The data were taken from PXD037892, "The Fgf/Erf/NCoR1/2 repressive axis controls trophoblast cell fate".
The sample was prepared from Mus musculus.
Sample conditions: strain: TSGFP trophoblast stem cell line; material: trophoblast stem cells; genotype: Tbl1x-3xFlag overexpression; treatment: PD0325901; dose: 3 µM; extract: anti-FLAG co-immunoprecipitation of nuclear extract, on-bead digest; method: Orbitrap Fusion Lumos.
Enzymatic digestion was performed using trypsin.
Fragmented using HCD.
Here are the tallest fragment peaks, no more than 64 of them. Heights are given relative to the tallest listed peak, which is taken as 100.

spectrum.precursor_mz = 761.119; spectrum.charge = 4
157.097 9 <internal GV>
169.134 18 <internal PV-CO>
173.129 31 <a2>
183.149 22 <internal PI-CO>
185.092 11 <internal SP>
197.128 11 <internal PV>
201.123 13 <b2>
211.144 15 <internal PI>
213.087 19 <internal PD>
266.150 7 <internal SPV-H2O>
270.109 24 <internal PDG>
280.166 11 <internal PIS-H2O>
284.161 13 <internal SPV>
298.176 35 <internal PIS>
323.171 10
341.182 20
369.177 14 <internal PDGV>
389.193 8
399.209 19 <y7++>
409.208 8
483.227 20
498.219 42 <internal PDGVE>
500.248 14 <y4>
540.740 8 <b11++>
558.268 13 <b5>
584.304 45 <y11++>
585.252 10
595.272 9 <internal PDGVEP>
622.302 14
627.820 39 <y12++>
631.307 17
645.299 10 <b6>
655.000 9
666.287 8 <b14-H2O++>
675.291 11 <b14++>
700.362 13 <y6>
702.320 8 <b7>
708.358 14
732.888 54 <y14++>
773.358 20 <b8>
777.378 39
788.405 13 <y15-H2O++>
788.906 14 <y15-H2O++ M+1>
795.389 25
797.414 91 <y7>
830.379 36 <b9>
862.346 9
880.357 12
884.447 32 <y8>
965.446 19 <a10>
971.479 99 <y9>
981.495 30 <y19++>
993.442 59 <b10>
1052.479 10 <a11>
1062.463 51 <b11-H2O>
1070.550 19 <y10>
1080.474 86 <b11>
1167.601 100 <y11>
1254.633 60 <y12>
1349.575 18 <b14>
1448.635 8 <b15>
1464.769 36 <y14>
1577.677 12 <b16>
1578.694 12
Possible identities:
1. SLGYHSGAGYSPDGVEPISPVSSPSLTHDK, probability 99%
Mods: none
Calculated mass: 3040.4414 Da
Bond coverage: 19 of 29
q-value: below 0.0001
Protein: Nuclear receptor corepressor 2 (Ncor2, Q9WU42)
Protein positions: 1994-2023
Species: Mus musculus